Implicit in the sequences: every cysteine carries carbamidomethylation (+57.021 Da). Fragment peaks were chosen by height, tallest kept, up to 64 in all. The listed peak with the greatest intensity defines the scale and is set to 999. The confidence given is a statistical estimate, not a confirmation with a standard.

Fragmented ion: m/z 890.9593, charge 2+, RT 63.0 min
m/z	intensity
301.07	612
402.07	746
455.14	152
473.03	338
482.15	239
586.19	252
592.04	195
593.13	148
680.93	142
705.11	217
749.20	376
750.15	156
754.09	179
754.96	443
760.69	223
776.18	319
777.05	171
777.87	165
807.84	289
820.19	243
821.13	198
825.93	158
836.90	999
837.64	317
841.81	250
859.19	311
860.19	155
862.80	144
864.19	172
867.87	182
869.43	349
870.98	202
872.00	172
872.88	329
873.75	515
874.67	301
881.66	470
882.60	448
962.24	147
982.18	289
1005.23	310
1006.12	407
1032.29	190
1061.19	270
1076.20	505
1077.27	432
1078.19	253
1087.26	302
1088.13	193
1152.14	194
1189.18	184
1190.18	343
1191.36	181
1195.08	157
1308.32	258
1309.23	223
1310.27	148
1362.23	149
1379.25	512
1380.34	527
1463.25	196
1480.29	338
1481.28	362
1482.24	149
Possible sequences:
#1 YADELIANAAYIATPGK [secure]
Calculated mass: 1779.9043 Da
Precursor error: -0.2 ppm
Matched intensity: 42%
Bond coverage: 9 of 16
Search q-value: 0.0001
Stretches of unproven order: Y1-L5, N8-A9, P15-K17
Ion assignments: {"301.07": "y3", "402.07": "y4", "473.03": "y5", "586.19": "y6", "592.04": "b5", "705.11": "b6", "749.20": "y7", "750.15": "y7 isotope", "776.18": "b7", "777.05": "b7 isotope", "820.19": "y8", "881.66": "parent-H2O++", "1005.23": "y10", "1032.29": "b10", "1076.20": "y11", "1077.27": "y11 isotope", "1308.32": "b12", "1309.23": "b12 isotope", "1379.25": "b13", "1380.34": "b13 isotope", "1480.29": "b14", "1481.28": "b14 isotope"}

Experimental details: Digest: trypsin. Fragmentation technique: CID. Expect fragment mass errors of up to 0.5 m/z.